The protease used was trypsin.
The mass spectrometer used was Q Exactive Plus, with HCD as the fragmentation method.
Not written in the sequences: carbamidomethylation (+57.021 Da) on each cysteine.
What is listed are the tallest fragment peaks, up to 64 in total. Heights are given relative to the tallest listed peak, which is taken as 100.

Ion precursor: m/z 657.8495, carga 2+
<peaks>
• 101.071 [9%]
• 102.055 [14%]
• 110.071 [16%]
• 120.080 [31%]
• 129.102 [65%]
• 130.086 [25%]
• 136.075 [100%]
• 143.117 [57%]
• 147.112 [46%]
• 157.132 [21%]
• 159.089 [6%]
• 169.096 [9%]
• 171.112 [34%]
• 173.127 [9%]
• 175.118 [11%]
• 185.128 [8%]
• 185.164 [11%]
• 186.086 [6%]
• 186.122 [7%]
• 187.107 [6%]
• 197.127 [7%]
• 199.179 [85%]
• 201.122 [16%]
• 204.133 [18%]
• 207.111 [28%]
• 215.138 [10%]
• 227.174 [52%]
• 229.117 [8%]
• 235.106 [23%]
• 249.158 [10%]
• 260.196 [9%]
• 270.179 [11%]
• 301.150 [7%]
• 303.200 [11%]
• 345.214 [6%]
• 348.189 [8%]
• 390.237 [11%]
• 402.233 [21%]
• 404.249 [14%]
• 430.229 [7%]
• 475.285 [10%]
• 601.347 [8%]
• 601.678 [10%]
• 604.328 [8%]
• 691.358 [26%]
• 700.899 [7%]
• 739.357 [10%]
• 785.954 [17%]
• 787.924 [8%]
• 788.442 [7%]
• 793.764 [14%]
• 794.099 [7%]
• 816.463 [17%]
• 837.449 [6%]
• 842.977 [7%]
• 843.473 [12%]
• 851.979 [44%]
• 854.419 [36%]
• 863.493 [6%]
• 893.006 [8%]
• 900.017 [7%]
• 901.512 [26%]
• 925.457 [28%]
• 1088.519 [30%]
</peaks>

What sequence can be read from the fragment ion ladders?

Precursor m/z = 657.8495, charge = 2+, neutral mass = 1313.684 Da.

Take water plus a proton (19.018) as the start and read the y series from the C-terminus:
y1 147.112: +128.094 = K
y2 204.133: +57.021 = G
y3 303.200: +99.067 = V
y4 404.249: +101.049 = T
y5 475.285: +71.036 = A
y6 604.328: +129.043 = E
y7 691.358: +87.030 = S
y8 854.419: +163.061 = Y
y9 925.457: +71.038 = A
y10 1088.519: +163.062 = Y
Mass difference, last y ion to MH+: 226.17 = a gap consistent with L/I + L/I

b series (read from the N-terminus; start 1.007, a proton):
b2 227.174: +226.167 = a gap consistent with L/I + L/I
b3 390.237: +163.063 = Y

These singly charged ions give only part of the sequence: [226.167 Da]YAYSEATVGK.

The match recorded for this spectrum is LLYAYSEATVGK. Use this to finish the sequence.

- LL: calculated 226.168, observed 226.167
Peptide mass: 1313.687 Da (calculated).

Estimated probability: 99%
Ions assigned:
* 147.11 = y1
* 204.13 = y2
* 303.20 = y3
* 404.25 = y4
* 475.29 = y5
* 604.33 = y6
* 691.36 = y7
* 854.42 = y8
* 925.46 = y9
* 1088.52 = y10
* 227.17 = b2
* 390.24 = b3
* 129.10 = y1-H2O
* 130.09 = y1-NH3
* 186.12 = y2-H2O
* 187.11 = y2-NH3
* 199.18 = a2
* 173.13 = int TV-CO
* 201.12 = int TV
* 207.11 = int YA-CO
* 235.11 = int YA
* 348.19 = int LYA
* 102.06 = imm E
* 136.08 = imm Y